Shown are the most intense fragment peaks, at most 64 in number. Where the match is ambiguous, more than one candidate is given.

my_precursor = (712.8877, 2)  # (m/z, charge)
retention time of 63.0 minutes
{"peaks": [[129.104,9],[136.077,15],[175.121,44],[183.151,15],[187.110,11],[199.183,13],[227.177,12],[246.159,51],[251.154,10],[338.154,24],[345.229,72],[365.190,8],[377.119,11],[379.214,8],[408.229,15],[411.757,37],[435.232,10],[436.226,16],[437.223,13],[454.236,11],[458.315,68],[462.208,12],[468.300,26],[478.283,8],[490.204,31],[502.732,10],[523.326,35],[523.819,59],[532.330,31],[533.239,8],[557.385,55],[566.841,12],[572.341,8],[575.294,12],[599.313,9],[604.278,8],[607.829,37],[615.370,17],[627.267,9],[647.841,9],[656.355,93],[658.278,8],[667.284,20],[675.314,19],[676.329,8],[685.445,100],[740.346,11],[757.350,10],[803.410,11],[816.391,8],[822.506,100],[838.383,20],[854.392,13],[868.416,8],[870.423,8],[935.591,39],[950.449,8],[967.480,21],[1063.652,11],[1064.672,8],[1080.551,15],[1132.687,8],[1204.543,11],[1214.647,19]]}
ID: LPC[Trioxidation]QLHQVIVAR
Match confidence: 90%
Modified residues: trioxidation on C3
Theoretical neutral mass: 1423.7606 Da
Backbone bonds with an ion: 11 of 11
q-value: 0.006
Precursor neutral mass: 1423.761 Da
Order taken from the database: none
Annotation:
175.121: y1
246.159: y2
345.229: y3
458.315: y4
557.385: y5
685.445: y6
822.506: y7
411.757: y7²⁺
935.591: y8
468.300: y8²⁺
1063.652: y9
532.330: y9²⁺
1214.647: y10
607.829: y10²⁺
656.355: y11²⁺
490.204: b4
740.346: b6
868.416: b7
967.480: b8
523.819: y9-NH3²⁺
599.313: y10-NH3²⁺
647.841: y11-NH3²⁺
950.449: b8-NH3
183.151: a2
462.208: a4
251.154: LH internal
377.119: PC[Trioxidation]Q internal
379.214: QLH internal
478.283: LHQV internal
627.267: PC[Trioxidation]QLH internal

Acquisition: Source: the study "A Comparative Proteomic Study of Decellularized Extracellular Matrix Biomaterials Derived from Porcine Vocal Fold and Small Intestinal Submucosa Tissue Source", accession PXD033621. Taxon: Sus scrofa. Sample conditions: material: small intestinal submucosa; treatment: decellularized (commercial). Cleavage enzyme: trypsin. These spectra were measured on Orbitrap Fusion.